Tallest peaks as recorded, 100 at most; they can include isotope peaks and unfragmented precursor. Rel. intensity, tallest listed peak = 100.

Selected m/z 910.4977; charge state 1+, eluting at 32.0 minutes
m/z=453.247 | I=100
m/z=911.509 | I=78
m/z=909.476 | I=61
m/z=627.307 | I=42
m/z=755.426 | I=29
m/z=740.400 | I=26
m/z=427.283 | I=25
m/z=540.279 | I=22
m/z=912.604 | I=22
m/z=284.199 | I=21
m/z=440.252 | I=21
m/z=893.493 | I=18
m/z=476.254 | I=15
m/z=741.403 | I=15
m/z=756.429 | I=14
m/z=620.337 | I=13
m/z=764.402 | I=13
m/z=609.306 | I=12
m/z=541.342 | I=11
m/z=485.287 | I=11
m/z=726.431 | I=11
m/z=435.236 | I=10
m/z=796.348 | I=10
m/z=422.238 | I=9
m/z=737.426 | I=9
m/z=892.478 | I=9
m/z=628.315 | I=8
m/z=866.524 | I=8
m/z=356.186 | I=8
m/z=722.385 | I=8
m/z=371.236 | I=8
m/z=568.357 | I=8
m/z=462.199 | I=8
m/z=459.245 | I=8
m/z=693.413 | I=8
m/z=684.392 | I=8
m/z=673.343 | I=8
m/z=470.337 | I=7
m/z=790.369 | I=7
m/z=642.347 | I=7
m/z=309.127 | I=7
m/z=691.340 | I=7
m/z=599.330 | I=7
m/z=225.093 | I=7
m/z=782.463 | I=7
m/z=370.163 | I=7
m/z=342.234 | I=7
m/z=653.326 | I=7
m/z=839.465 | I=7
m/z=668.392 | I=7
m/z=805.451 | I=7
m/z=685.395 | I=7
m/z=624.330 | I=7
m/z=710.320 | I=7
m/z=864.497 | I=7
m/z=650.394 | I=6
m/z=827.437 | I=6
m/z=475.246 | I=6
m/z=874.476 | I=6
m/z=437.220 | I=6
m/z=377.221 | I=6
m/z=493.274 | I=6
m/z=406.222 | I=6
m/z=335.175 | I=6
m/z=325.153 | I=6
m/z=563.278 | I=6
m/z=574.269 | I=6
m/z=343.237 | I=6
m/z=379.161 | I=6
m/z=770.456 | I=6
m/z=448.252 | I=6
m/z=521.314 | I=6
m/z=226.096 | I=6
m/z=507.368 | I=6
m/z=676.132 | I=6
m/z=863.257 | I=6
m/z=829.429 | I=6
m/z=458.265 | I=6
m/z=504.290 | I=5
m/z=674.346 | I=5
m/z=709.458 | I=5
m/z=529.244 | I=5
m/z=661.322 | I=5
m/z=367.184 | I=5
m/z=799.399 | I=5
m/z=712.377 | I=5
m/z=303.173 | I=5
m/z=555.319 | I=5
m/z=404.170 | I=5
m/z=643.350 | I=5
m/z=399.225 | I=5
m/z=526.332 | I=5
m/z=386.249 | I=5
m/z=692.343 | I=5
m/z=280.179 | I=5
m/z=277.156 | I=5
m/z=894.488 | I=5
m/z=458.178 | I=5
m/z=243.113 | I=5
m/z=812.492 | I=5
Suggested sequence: AVLSSPLSH (confident)
Mass error: -1.7 ppm
Intensity explained: 39%
Protein: von Willebrand factor (VWF, P04275)
Organism: Homo sapiens
Assignments: 243.113 y2; 356.186 y3; 453.247 y4; 540.279 y5; 627.307 y6; 740.400 y7; 839.465 y8; 284.199 b3; 371.236 b4; 458.265 b5; 555.319 b6; 668.392 b7; 755.426 b8; 435.236 y4-H2O; 609.306 y6-H2O; 722.385 y7-H2O; 440.252 b5-H2O; 650.394 b7-H2O; 737.426 b8-H2O; 343.237 a4; 892.478 precursor-H2O; 893.493 precursor-NH3; 628.315 y6 isotope; 741.403 y7 isotope; 756.429 b8 isotope; 894.488 precursor-NH3 isotope

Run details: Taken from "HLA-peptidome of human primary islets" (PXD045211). The sample analysed here came from Homo sapiens. No protease was used to prepare these peptides. Tandem mass spectra were obtained on timsTOF SCP.